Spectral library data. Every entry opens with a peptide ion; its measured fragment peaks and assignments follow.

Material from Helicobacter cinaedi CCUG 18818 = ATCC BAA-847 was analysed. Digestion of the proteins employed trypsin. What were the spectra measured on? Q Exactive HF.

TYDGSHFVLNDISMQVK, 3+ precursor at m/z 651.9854
101.071 ... 15.47 "imm. Q"
110.072 ... 20.81 "imm. H"
120.081 ... 24.57 "imm. F"
129.102 ... 68.85 "y1-H2O"
130.087 ... 12.23 "y1-NH3"
136.076 ... 60.16 "imm. Y"
141.102 ... 6.93
147.113 ... 22.00 "y1"
183.149 ... 5.59
192.102 ... 7.70
193.096 ... 9.89
199.181 ... 7.06
201.123 ... 7.14 "IS internal"
207.113 ... 10.58
215.139 ... 13.87
217.082 ... 6.41
226.119 ... 12.29
228.135 ... 9.26 "LN internal"
237.123 ... 100.00 "a2"
243.134 ... 11.08
244.132 ... 6.34
246.182 ... 9.38 "y2"
261.157 ... 8.78
265.119 ... 9.61 "b2"
294.182 ... 6.48
303.998 ... 5.67
343.161 ... 10.20 "LND internal"
347.139 ... 12.28 "SMQ internal"
356.227 ... 6.20 "y3-H2O"
357.215 ... 10.27 "y3-NH3"
360.228 ... 8.19 "FVL internal"
374.240 ... 6.72 "y3"
397.148 ... 11.71 "DGSH internal"
410.240 ... 6.02
429.187 ... 6.22 "GSHF internal"
459.291 ... 7.39
481.276 ... 5.96
505.281 ... 7.12 "y4"
516.223 ... 8.49
522.232 ... 7.84
544.215 ... 17.40
592.313 ... 44.34 "y5"
594.369 ... 10.25
615.387 ... 5.56
621.304 ... 5.74
643.277 ... 14.11
661.255 ... 8.91 "b6"
692.335 ... 7.95
705.399 ... 14.25 "y6"
723.348 ... 6.48
756.370 ... 8.09
783.436 ... 5.62
801.448 ... 6.18
803.380 ... 5.70
808.326 ... 12.52 "b7"
820.420 ... 9.73 "y7"
842.908 ... 9.05
907.392 ... 11.95 "b8"
934.467 ... 16.31 "y8"
985.442 ... 9.67
1047.549 ... 11.94 "y9"
1146.612 ... 8.84 "y10"
1249.540 ... 5.94 "b11"
1293.682 ... 6.40 "y11"
Confidence in the match: 0.99